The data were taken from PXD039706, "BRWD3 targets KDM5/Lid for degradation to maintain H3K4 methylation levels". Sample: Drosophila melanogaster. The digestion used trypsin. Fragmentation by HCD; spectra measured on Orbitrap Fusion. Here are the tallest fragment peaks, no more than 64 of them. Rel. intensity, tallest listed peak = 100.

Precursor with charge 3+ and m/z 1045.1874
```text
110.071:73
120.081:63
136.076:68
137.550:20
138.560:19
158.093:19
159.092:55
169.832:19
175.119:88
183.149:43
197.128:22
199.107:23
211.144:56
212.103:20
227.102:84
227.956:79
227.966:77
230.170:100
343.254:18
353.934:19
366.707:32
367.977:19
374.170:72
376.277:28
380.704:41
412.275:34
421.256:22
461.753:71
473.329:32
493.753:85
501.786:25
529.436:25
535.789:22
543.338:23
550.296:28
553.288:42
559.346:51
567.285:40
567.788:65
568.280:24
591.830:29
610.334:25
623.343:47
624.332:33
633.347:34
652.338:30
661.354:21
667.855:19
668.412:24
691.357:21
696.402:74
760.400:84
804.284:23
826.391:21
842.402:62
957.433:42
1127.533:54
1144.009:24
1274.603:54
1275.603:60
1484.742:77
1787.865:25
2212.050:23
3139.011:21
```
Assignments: 110.07: Imm-H, 120.08: Imm-F, 136.08: Imm-Y, 158.09: y1-NH3, 175.12: y1, 230.17: whole tag, 374.17: PEF internal, 380.70: b4²⁺, 412.28: b2-CH4SO, 421.26: y3, 493.75: b6²⁺, 550.30: y4, 559.35: b3-CH4SO, 567.29: b7²⁺, 623.34: b3, 696.40: b4-CH4SO, 760.40: b4, 842.40: y6, 957.43: y7, 1127.53: y9, 1274.60: y10, 1275.60: y10 iso1, 1484.74: y12
Matches:
1. [TMT6plex]-M[Oxidation]VFHPEFLTSTNPLFGIDYEEFVR, confident
Modified residues: a TMT 6/10/11-plex tag on the N-terminus and oxidation on M1; Formula: C144[13C]4H214N31[15N]O41S; Monoisotopic mass: 3132.5469 Da; Precursor mass error: -2.1 ppm; Intensity explained: 50%; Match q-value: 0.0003; Protein match: Glycogen [starch] synthase (Glys, Q9VFC8); Neutral mass: 3132.540 Da; Order not fixed by the main ion series: M1-F3, P5-E6, L8-N12, P13-L14, G16-I17, Y19-E20, F22-V23